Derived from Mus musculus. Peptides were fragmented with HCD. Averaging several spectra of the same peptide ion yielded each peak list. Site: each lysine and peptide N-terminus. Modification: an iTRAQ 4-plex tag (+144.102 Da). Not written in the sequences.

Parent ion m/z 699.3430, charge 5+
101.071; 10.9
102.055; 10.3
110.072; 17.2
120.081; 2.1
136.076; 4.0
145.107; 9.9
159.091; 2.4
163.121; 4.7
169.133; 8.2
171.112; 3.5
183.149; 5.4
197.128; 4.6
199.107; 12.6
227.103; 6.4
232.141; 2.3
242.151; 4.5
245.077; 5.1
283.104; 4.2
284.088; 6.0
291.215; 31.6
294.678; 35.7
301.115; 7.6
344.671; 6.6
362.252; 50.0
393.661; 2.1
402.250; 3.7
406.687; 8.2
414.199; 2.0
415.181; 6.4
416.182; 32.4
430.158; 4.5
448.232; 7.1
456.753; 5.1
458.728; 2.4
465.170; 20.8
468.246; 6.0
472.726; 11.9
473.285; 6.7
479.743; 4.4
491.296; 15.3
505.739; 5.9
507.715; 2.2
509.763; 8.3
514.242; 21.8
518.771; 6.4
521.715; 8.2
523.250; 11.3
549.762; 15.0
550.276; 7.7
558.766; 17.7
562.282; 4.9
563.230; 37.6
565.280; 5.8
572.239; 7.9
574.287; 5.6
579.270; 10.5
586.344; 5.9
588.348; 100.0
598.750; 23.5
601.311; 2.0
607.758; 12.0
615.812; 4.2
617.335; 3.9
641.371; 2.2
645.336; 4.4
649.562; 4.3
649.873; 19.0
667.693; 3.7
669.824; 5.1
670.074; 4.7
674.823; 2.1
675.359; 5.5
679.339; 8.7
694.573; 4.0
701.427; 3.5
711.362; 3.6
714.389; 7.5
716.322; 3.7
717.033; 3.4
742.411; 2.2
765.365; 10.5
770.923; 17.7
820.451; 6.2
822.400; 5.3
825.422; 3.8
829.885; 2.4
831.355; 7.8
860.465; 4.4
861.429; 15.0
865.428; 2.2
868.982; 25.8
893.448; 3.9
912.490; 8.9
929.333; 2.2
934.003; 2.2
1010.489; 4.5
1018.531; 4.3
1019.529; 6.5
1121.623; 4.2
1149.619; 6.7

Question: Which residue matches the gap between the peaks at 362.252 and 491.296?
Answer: The spacing comes out at 129.044. That corresponds to glutamate (E), residue mass 129.043.

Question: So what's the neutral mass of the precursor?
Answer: Result 3491.679 Da; calc: (m/z − 1.00728) × 5.

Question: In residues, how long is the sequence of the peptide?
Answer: Residues: 28.

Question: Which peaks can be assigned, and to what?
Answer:
| m/z | ion |
|---|---|
| 291.22 | y1 |
| 362.25 | y2 |
| 491.30 | y3 |
| 588.35 | y4 |
| 294.68 | y4^2+ |
| 701.43 | y5 |
| 742.41 | y11^2+ |
| 770.92 | y12^2+ |
| 820.45 | y13^2+ |
| 868.98 | y14^2+ |
| 1019.53 | y17^2+ |
| 232.14 | b1 |
| 929.33 | b6 |
| 465.17 | b6^2+ |
| 521.72 | b7^2+ |
| 572.24 | b8^2+ |
| 607.76 | b9^2+ |
| 716.32 | b18^3+ |
| 473.29 | y3-H2O |
| 860.47 | y14-NH3^2+ |
| 448.23 | b3-H3PO4 |
| 579.27 | b4-H3PO4 |
| 831.36 | b6-H3PO4 |
| 416.18 | b6-H3PO4^2+ |
| 472.73 | b7-H3PO4^2+ |
| 523.25 | b8-H3PO4^2+ |
| 563.23 | b8-H2O^2+ |
| 558.77 | b9-H3PO4^2+ |
| 598.75 | b9-H2O^2+ |
| 679.34 | b11-H3PO4^2+ |
| 765.37 | b13-H3PO4^2+ |
| 829.89 | b14-H3PO4^2+ |
| 169.13 | int(PV-CO) |
| 197.13 | int(PV) |
| 199.11 | int(EP-CO) |
| 227.10 | int(EP) |
| 242.15 | int(IQ) |
| 245.08 | int(DE) |
| 301.12 | int(QGD) |
| 414.20 | int(IQGD) |
| 430.16 | int(QGDE) |
| 101.07 | immonium Q |
| 102.06 | immonium E |
| 110.07 | immonium H |
| 120.08 | immonium F |
| 136.08 | immonium Y |
| 145.11 | cleaved tag |

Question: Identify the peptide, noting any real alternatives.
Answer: SFS[Phospho]MHDLTAIQGDEPVGHRPYQTLPEAK
Chance of being right: 0.95
Other candidates: S[Phospho]FSMHDLTAIQGDEPVGHRPYQTLPEAK, 0.05